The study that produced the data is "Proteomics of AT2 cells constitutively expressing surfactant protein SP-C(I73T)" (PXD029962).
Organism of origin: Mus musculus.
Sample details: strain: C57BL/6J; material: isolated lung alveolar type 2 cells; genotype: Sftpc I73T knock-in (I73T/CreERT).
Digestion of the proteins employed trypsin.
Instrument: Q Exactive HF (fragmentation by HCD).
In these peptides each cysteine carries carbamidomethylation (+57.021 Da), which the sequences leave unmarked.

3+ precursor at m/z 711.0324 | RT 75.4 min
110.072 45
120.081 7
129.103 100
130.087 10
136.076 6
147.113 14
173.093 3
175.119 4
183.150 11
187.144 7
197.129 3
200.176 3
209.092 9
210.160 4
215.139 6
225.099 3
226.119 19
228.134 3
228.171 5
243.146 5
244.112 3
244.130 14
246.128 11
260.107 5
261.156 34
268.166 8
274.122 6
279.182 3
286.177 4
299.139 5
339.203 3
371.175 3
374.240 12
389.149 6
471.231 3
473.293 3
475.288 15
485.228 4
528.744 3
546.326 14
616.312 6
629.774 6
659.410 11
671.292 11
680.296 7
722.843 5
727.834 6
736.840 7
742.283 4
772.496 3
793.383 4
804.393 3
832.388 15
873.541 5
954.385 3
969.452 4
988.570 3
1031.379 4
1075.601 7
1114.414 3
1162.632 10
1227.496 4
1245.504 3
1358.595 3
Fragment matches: {"y1 +K": 147.113, "y2 +N": 261.156, "y3 +L": 374.240, "y4 +T": 475.288, "y5 +A": 546.326, "y6 +L": 659.410, "y7 +L": 772.496, "y8 +T": 873.541, "y9 +D": 988.570, "y10 +S": 1075.601, "y11 +S": 1162.632, "b2 +KV": 228.171, "b5 +CID": 616.312, "b7 +SE": 832.388, "b8 +H": 969.452, "b8^2": 485.228, "b9^2 +S": 528.744, "b11^2 +SD": 629.774, "b12^2 +T": 680.296, "b13^2 +L": 736.840, "b14^2 +L": 793.383, "y1-18": 129.103, "y1-17": 130.087, "y2-18": 243.146, "y2-17": 244.130, "b2-18": 210.160, "b3-17": 371.175, "b12-18^2": 671.292, "b13-18^2": 727.834, "a2": 200.176, "a7": 804.393, "int AT": 173.093, "int TL-28": 187.144, "int TL-18": 197.129, "int TL": 215.139, "int HS": 225.099, "int LN": 228.134, "int CI-28": 246.128, "int VC": 260.107, "int LAT-18": 268.166, "int CI": 274.122, "int LAT": 286.177, "int CID": 389.149, "immonium H": 110.072}
Best hit: KVCIDSEHSSDTLLATLNK 0.99
Mods: only the fixed ones
Molecular formula: C89H151N25O33S
Theoretical neutral mass: 2130.0627 Da
Precursor mass error: +5.9 ppm
Cleavages seen: 14 of 18
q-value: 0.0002
Protein: Copper transport protein ATOX1 (Atox1, O08997)
Residues: 39-57
Measured neutral mass: 2130.075 Da
Order taken from the database: K1-V2, C3-D5, S6-E7